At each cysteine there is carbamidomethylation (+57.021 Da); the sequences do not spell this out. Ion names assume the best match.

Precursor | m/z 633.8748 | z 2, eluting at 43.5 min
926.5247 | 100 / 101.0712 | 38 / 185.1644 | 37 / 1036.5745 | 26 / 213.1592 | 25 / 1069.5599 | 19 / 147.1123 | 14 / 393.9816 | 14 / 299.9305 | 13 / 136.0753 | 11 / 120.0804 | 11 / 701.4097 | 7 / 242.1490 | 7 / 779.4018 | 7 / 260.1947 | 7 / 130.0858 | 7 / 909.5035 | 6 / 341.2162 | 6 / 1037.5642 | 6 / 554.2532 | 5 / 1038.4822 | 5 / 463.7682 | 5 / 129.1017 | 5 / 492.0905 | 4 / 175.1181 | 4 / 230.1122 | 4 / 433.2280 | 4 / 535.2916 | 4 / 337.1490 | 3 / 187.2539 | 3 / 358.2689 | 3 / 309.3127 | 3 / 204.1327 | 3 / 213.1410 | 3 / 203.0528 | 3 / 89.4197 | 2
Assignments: 101.0712 immonium Q, 129.1017 y(1)-H2O, 130.0858 y(1)-NH3, 147.1123 y(1), 185.1644 a(2), 213.1592 b(2), 242.1490 internal-LQ, 260.1947 y(2), 341.2162 b(3), 463.7682 y(8)++, 554.2532 internal-PQDNV, 701.4097 y(6), 909.5035 y(8)-NH3, 926.5247 y(8), 1036.5745 y(9)-H2O, 1037.5642 y(9)-NH3
Shortlist:
1. VLQPQDNVIIK (99%)
Modifications: none
Theoretical neutral mass: 1265.7343 Da
Mass error: +0.6 ppm
Matched intensity: 71%
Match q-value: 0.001
Protein: Uncharacterized protein (GSPATT00002775001, A0DQQ8)
Location: 140-150
Protein's organism: Paramecium tetraurelia
Precursor neutral mass: 1265.735 Da

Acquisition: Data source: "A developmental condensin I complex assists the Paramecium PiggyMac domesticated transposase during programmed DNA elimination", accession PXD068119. Organism of origin: Paramecium tetraurelia. The study asks how the Paramecium PiggyMac (Pgm) domesticated transposase and its PgmL partners are targeted during programmed DNA elimination. Proximity labelling proteomes of Pgm and PgmL4a revealed condensin I subunits, and immunoprecipitations of a developmental condensin tested its physical links to the cleavage machinery. For digestion, trypsin was used. What were the spectra measured on? timsTOF Pro 2.